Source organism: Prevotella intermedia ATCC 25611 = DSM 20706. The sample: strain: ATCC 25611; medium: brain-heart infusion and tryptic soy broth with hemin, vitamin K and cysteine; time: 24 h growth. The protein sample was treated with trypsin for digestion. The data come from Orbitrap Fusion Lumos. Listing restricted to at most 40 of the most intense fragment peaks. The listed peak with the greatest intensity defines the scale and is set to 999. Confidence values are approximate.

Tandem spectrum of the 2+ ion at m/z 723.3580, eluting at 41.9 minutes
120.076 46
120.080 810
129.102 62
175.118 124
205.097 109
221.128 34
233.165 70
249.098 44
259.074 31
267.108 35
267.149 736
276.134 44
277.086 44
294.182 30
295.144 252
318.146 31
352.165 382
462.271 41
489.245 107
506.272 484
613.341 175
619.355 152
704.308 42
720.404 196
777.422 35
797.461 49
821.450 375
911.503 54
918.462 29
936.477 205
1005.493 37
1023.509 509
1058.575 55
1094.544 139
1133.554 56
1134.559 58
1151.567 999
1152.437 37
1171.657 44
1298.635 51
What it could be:
* FFGASDTTLPYAR | 99%
PTMs: none; Chemical formula: C67H96N16O20; Calculated monoisotopic mass: 1444.6987 Da; Precursor mass error: +1.9 ppm; Intensity explained: 86%; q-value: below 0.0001; Observed mass: 1444.701 Da; Order not shown by the fragments: P10-A12
Assigned peaks: 120.080 is imm. F; 175.118 is y1; 205.097 is int FG; 267.149 is a2; 276.134 is int FGA; 295.144 is b2; 352.165 is b3; 489.245 is y4-NH3; 506.272 is y4; 619.355 is y5; 720.404 is y6; 821.450 is y7; 918.462 is y8-H2O; 936.477 is y8; 1005.493 is y9-H2O; 1023.509 is y9; 1094.544 is y10; 1133.554 is y11-H2O; 1134.559 is y11-H2O iso1; 1151.567 is y11; 1298.635 is y12